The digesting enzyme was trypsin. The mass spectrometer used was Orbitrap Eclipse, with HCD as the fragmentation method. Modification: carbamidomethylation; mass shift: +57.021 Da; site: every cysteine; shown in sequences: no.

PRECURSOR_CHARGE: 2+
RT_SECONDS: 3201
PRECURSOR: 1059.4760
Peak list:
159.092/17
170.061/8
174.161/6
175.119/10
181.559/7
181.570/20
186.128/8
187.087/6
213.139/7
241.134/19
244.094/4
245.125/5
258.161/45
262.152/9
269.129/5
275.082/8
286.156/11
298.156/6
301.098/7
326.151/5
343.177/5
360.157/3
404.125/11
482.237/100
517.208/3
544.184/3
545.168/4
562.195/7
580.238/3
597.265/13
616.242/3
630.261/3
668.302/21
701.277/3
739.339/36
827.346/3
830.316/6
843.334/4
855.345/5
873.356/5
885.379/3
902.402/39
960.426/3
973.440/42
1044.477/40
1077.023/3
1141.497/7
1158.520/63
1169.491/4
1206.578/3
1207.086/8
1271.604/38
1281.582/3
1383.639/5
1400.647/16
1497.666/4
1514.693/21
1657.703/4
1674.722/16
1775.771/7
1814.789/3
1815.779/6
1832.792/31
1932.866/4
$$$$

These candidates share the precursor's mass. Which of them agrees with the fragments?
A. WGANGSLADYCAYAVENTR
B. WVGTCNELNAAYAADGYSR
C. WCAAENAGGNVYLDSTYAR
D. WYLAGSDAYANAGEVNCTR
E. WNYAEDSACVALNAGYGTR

B

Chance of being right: 99%
Labelled peaks: 482.237 = y4, 1158.520 = y11, 258.161 = a2, 973.440 = y9, 1044.477 = y10, 902.402 = y8, 1271.604 = y12, 739.339 = y7, 1832.792 = y17, 1514.693 = y14, 668.302 = y6, 159.092 = imm. W, 1400.647 = y13, 1674.722 = y15, 597.265 = y5, 286.156 = b2, 404.125 = internal CNE, 175.119 = y1, 262.152 = y2, 275.082 = internal CN, 1141.497 = y11-NH3, 1775.771 = y16, 1815.779 = y17-NH3, 830.316 = b7-NH3, 245.125 = y2-NH3, 343.177 = b3, 1497.666 = y14-NH3, 244.094 = internal NE, 1657.703 = y15-NH3, 885.379 = y8-NH3, 1814.789 = y17-H2O, 701.277 = b6-NH3, 960.426 = b8, 580.238 = y5-NH3, 517.208 = internal CNEL